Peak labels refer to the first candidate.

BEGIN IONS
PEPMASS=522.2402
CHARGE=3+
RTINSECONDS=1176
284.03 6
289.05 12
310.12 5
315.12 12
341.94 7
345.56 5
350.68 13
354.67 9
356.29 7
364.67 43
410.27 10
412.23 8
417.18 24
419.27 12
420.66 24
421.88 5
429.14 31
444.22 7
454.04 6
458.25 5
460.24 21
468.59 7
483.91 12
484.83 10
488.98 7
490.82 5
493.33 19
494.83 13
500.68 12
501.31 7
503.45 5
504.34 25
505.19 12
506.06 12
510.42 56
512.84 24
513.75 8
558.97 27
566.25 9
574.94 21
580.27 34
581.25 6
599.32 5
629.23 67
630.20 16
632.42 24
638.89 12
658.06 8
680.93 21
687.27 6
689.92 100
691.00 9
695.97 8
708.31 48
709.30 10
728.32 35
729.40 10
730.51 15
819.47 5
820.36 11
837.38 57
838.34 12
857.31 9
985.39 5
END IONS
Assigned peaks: 289.05 is y2 | 315.12 is b5(2+) | 354.67 is y5(2+) | 364.67 is b6(2+) | 410.27 is y6-H2O(2+) | 417.18 is y3 | 419.27 is y6(2+) | 429.14 is b7(2+) | 493.33 is b8(2+) | 574.94 is b9(2+) | 580.27 is y4 | 581.25 is y4 M+1 | 629.23 is b5 | 630.20 is b5 M+1 | 638.89 is b10(2+) | 708.31 is y5 | 709.30 is y5 M+1 | 728.32 is b6 | 729.40 is b6 M+1 | 820.36 is y6-NH3 | 837.38 is y6 | 838.34 is y6 M+1 | 857.31 is b7 | 985.39 is b8
Shortlist:
1. RDENNVEQYQNR, probability 0.99
Elemental formula: C62H97N23O25
Monoisotopic mass: 1563.7026 Da
Share of listed intensity explained: 48%
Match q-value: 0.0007
Precursor neutral mass: 1563.699 Da
Stretches of unproven order: R1-N5, N11-R12

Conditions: Protease for the digest: trypsin. Instrument: LTQ Orbitrap Velos, CID. Low-resolution MS/MS; allow 0.5 m/z on fragment masses.